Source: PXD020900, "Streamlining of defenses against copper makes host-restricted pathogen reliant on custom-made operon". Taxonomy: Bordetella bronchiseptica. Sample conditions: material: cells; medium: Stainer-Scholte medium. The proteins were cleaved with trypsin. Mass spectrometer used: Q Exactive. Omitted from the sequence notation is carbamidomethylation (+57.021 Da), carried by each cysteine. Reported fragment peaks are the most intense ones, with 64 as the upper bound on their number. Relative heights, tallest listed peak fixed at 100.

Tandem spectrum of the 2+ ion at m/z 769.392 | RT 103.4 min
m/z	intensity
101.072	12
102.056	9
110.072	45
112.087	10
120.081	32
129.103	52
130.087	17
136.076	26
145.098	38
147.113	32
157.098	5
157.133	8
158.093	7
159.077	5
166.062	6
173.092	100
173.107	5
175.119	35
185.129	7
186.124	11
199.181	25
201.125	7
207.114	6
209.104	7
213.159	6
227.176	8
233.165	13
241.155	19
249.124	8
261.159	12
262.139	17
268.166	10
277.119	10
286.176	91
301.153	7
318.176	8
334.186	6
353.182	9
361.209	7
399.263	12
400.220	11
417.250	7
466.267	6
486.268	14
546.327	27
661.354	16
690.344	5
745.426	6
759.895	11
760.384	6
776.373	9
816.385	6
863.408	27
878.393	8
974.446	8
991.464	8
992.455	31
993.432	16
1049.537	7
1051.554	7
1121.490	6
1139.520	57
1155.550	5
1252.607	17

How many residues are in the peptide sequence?
It contains 14 residues.

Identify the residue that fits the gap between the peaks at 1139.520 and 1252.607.
Measured gap 113.087 versus residue mass 113.084: a match to leucine or isoleucine (L/I).

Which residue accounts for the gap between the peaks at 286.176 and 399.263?
The match is leucine or isoleucine (L/I): gap 113.087, residue mass 113.084.

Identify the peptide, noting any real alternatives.
TAIIFESDDGKVDK
Chance of being right: 99%

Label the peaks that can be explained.
- 147.11: y_1 +K
- 262.14: y_2 +D
- 361.21: y_3 +V
- 661.35: y_6 +DGK
- 776.37: y_7 +D
- 863.41: y_8 +S
- 1139.52: y_10 +FE
- 1252.61: y_11 +I
- 173.09: b_2 +TA
- 286.18: b_3 +I
- 399.26: b_4 +I
- 546.33: b_5 +F
- 992.46: b_9
- 129.10: y_1-H2O
- 130.09: y_1-NH3
- 268.17: b_3-H2O
- 974.45: b_9-H2O
- 145.10: a_2
- 760.38: p-H2O++
- 157.13: internal AI-CO
- 185.13: internal AI
- 186.12: internal GK
- 199.18: internal II-CO
- 227.18: internal II
- 233.17: internal IF-CO
- 249.12: internal FE-CO
- 261.16: internal IF
- 277.12: internal FE
- 301.15: internal DGK
- 400.22: internal DGKV
- 102.06: immonium E
- 120.08: immonium F

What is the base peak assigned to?
That's b_2 at m/z 173.092, in other words the first 2 residues (TA), charge 1+.

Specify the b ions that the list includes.
b2, b3, b4, b5 and b9.

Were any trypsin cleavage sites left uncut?
Number missed: 1, directly after K11.